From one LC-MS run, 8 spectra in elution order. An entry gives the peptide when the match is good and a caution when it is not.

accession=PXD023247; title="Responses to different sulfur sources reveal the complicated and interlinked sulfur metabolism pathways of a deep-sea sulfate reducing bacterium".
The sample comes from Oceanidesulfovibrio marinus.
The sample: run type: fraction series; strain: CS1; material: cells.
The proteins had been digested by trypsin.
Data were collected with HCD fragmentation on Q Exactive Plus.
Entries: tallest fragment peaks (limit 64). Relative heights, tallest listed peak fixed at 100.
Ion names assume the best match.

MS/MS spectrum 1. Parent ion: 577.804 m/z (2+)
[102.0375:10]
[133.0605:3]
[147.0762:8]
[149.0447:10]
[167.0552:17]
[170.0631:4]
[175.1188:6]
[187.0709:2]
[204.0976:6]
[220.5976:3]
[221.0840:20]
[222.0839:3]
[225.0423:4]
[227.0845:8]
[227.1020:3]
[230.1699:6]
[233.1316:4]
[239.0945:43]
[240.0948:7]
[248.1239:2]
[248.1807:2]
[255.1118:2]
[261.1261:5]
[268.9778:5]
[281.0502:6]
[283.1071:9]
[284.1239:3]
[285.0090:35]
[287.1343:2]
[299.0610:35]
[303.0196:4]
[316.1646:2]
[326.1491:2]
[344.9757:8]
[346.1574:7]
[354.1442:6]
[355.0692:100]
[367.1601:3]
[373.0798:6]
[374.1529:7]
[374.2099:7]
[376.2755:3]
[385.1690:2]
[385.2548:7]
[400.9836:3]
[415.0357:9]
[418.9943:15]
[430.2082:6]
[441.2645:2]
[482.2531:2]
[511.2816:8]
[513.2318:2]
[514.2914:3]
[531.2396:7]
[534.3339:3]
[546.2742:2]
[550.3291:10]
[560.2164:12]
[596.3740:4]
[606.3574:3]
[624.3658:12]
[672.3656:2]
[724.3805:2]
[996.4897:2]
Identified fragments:
147.0762	y1
248.1239	y2
531.2396	y5
511.2816	b3
624.3658	b4
287.1343	y3-18
513.2318	y5-18
606.3574	b4-18
596.3740	a4
230.1699	whole tag
Best candidate: [+229.1629]-GHSIPEGTQ
Confidence in the match: fairly confident
Order not fixed by the main ion series: G1-S3, P5-G7

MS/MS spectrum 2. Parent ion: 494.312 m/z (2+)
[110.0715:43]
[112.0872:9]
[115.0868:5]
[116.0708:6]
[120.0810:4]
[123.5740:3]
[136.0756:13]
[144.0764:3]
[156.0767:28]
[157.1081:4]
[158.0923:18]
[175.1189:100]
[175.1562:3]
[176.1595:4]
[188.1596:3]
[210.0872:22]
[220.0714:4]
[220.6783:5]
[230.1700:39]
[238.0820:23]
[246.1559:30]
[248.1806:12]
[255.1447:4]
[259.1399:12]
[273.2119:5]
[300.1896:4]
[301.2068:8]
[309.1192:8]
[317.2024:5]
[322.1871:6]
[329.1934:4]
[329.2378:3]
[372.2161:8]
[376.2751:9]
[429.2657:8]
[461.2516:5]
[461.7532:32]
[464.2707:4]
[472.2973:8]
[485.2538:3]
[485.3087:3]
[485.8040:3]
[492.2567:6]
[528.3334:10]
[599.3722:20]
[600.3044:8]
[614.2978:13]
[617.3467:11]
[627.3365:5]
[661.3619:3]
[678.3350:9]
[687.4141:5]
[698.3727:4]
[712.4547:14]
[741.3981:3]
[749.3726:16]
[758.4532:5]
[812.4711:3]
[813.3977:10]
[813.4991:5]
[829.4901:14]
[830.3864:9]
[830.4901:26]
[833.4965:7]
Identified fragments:
175.1189	y1
687.4141	y6
301.2068	b1
429.2657	b2
528.3334	b3
599.3722	b4
712.4547	b5
813.4991	b6
157.1081	y1-18
158.0923	y1-17
259.1399	y2-17
273.2119	a1
485.3087	precursor-18(2+)
112.0872	imm R-17
230.1700	whole tag
Best candidate: [+229.1629]-AQVALTR
Confidence in the match: confident
Order not fixed by the main ion series: none

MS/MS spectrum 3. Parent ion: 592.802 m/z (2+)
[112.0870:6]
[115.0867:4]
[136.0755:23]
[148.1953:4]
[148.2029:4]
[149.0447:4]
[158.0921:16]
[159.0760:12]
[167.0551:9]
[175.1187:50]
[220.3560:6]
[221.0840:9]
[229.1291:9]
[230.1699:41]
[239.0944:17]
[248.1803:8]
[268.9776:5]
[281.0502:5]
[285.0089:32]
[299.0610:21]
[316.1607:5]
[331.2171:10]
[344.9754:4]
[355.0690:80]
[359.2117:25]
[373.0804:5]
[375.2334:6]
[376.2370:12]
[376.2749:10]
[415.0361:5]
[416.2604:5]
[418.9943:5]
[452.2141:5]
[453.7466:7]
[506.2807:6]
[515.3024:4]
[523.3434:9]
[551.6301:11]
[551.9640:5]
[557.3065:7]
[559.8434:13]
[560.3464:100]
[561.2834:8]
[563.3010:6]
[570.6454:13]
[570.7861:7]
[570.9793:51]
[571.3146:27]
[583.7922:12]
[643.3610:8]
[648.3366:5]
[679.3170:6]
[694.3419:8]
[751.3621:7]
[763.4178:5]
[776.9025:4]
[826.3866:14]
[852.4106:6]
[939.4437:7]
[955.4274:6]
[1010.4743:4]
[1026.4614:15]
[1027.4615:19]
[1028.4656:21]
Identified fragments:
175.1187	y1
679.3170	y7
826.3866	y8
359.2117	b1
506.2807	b2
563.3010	b3
694.3419	b4
751.3621	b5
852.4106	b6
939.4437	b7
1010.4743	b8
158.0921	y1-17
229.1291	y2-17
316.1607	y3-17
331.2171	a1
583.7922	precursor-18(2+)
112.0870	imm R-17
230.1699	whole tag
Best candidate: [+229.1629]-EFGMGTSAR
Confidence in the match: confident
Order not fixed by the main ion series: none

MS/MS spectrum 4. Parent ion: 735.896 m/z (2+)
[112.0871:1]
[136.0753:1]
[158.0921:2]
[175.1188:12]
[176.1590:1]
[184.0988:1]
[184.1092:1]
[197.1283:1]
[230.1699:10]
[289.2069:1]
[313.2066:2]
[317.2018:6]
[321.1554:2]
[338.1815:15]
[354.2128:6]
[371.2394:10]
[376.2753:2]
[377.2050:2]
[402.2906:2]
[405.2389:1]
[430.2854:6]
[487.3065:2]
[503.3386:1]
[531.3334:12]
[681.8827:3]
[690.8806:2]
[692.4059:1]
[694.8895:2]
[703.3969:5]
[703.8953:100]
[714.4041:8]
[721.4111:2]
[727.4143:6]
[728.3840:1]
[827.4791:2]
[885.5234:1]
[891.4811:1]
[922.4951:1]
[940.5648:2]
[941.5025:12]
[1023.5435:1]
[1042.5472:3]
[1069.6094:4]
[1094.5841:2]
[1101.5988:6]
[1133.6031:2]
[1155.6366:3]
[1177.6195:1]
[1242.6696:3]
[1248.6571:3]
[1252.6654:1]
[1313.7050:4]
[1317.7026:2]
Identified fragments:
175.1188	y1
338.1815	y2
922.4951	y7
1023.5435	y8
1094.5841	y9
377.2050	b1
891.4811	b6
1133.6031	b8
158.0921	y1-17
321.1554	y2-17
827.4791	b6-64
940.5648	b7-64
1069.6094	b8-64
703.8953	precursor-64(2+)
112.0871	imm R-17
136.0753	imm Y
230.1699	whole tag
Best candidate: [+229.1629]-M[+15.9949]ATQTIIEYR
Confidence in the match: fairly confident
Order not fixed by the main ion series: Q4-I6, I7-E8

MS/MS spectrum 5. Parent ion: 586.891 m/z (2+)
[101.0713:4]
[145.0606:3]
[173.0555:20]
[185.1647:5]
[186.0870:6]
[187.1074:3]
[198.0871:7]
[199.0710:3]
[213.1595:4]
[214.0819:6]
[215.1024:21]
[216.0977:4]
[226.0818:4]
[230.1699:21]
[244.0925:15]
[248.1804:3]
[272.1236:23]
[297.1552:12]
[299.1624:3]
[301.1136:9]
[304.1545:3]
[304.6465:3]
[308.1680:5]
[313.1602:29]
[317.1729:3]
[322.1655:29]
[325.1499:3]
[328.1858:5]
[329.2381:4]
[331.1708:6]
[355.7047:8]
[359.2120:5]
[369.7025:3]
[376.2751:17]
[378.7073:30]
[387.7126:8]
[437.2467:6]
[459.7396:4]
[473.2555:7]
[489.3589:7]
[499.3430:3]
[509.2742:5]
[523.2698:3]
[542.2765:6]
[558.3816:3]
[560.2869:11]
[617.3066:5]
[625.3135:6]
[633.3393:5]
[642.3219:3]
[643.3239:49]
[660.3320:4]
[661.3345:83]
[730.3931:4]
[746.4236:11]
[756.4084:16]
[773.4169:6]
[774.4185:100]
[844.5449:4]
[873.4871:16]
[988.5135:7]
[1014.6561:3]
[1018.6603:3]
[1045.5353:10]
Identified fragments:
376.2751	y1
489.3589	y2
844.5449	y6
329.2381	b1
499.3430	b3
230.1699	whole tag
Best candidate: [+229.1629]-VLGNAIK[+229.1629]
Confidence in the match: tentative

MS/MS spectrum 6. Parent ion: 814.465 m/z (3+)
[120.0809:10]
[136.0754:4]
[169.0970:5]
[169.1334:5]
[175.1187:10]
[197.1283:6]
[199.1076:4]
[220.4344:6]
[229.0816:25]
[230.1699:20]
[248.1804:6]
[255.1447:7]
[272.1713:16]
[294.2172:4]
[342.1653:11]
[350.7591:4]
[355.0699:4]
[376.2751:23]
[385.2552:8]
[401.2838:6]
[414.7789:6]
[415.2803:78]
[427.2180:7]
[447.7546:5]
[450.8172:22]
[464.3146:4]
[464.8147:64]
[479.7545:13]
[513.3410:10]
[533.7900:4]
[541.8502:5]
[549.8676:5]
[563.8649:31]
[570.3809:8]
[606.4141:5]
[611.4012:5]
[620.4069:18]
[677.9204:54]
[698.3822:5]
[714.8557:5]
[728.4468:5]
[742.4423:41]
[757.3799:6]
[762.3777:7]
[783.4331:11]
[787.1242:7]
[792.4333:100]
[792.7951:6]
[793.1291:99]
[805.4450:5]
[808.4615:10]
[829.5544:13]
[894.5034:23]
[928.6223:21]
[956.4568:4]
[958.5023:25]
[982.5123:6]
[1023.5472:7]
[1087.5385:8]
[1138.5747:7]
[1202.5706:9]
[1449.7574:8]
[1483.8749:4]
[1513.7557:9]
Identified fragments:
175.1187	y1
272.1713	y2
385.2552	y3
762.3777	y6
958.5023	y8
479.7545	y8(2+)
1087.5385	y9
1202.5706	y10
1513.7557	y13
757.3799	y13(2+)
294.2172	b1(2+)
350.7591	b2(2+)
829.5544	b3
415.2803	b3(2+)
928.6223	b4
464.8147	b4(2+)
513.3410	b5(2+)
563.8649	b6(2+)
620.4069	b7(2+)
677.9204	b8(2+)
1483.8749	b9
742.4423	b9(2+)
255.1447	y2-17
698.3822	y6-64
894.5034	y8-64
447.7546	y8-64(2+)
1023.5472	y9-64
1138.5747	y10-64
1449.7574	y13-64
611.4012	b7-18(2+)
793.1291	precursor-64(3+)
808.4615	precursor-18(3+)
169.1334	VP-28 internal
197.1283	VP internal
199.1076	PT internal
427.2180	EVPT internal
230.1699	whole tag
Best candidate: [+229.1629]-K[+229.1629]IEVPTLDEPVTM[+15.9949]EIPR
Confidence in the match: confident
Order not fixed by the main ion series: P10-V11, T12-E14

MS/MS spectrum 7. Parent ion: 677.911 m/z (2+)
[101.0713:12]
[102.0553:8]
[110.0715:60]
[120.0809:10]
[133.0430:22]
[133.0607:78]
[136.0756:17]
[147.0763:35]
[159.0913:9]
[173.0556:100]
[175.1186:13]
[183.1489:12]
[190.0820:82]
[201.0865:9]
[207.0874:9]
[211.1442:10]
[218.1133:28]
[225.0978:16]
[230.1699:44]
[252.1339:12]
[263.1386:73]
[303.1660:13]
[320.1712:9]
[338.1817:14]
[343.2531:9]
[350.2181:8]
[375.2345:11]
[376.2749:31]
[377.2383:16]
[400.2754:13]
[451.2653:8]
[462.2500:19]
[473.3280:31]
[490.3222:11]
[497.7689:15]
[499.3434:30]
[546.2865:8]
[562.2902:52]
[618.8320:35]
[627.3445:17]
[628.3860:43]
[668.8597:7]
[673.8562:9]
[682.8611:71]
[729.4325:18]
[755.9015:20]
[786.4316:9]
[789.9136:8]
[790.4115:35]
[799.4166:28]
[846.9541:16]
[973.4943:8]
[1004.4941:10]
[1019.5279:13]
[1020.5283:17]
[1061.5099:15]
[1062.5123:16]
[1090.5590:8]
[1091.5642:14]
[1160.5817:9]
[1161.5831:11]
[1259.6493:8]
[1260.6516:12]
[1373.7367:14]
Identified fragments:
376.2749	y1
377.2383	b1
490.3222	b2
102.0553	imm E
120.0809	imm F
230.1699	whole tag
Best candidate: [+229.1629]-FLFNVEK[+229.1629]
Confidence in the match: tentative

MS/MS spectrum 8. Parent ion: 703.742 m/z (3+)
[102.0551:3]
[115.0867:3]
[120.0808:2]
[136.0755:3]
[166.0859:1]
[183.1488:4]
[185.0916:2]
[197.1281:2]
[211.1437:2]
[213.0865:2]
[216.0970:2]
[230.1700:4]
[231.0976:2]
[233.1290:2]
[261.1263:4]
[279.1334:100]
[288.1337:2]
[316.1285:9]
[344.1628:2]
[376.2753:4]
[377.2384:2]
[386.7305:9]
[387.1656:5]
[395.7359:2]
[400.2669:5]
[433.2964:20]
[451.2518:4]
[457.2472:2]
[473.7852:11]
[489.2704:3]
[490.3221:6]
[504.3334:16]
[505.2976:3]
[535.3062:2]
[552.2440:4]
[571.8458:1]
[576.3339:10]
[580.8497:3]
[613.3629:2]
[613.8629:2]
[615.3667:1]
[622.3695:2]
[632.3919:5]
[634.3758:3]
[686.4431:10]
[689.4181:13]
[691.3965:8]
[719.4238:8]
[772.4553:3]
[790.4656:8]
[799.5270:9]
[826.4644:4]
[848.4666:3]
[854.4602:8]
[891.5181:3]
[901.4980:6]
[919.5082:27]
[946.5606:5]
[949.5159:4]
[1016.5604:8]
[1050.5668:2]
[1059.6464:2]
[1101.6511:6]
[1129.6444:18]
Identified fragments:
376.2753	y1
433.2964	y2
504.3334	y3
632.3919	y4
719.4238	y5
848.4666	y6
949.5159	y7
1050.5668	y8
377.2384	b1
490.3221	b2
686.4431	b4
799.5270	b5
946.5606	b6
1059.6464	b7
615.3667	y4-17
457.2472	PVIM[+15.9949] internal
102.0551	imm E
120.0808	imm F
230.1700	whole tag
Best candidate: [+229.1629]-FIPVIM[+15.9949]LTTESQAGK[+229.1629]
Confidence in the match: confident
Order not fixed by the main ion series: P3-V4